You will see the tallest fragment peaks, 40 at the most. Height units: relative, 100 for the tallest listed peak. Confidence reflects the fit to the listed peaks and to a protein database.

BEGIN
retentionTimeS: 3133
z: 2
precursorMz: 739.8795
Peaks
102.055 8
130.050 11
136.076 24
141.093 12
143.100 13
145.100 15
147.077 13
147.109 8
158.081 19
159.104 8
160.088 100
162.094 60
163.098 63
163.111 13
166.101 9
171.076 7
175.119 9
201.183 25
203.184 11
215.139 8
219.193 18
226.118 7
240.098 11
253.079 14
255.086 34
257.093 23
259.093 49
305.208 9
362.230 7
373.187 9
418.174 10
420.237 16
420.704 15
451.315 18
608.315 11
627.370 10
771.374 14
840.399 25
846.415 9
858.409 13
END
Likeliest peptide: (itraq8)-DSTYSLSSTLT
Estimated probability: 0.55
Observed mass: 1477.744 Da
Annotation: 102.055 [y1-H2O+]; 136.076 [Y immonium]; 215.139 [y2-H2O+]; 420.237 [b1+]; 608.315 [b3+]; 771.374 [b4+]; 840.399 [b5-H2O+]; 858.409 [b5+]

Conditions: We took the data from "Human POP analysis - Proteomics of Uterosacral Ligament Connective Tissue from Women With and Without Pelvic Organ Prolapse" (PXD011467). The sample was sourced from Homo sapiens. Conditions of this sample: material: uterosacral ligament connective tissue. The protease here was trypsin. The spectra were recorded on Q Exactive.